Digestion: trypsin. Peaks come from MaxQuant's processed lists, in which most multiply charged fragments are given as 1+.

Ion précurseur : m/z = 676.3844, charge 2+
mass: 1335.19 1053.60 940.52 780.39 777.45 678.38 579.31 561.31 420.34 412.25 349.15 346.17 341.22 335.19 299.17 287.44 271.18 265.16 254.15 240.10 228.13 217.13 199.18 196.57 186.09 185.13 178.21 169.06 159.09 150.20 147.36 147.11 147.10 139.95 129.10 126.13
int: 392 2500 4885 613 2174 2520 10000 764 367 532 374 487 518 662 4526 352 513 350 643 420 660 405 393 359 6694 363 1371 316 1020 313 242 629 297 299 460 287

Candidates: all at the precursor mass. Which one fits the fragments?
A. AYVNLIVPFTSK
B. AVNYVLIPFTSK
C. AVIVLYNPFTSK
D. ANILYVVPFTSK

Answer: D
Matched b and y ions per candidate: 5 for A, 3 for B, 3 for C and 10 for D.

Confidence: 99%
Explained peaks: 129.10 (y1-H2O) | 147.11 (y1) | 169.06 (b2-NH3) | 186.09 (b2) | 228.13 (internal-NI) | 271.18 (a3) | 299.17 (b3) | 335.19 (y3) | 341.22 (internal-NIL) | 346.17 (internal-PFT) | 412.25 (b4) | 561.31 (y5-H2O) | 579.31 (y5) | 678.38 (y6) | 777.45 (y7) | 940.52 (y8) | 1053.60 (y9)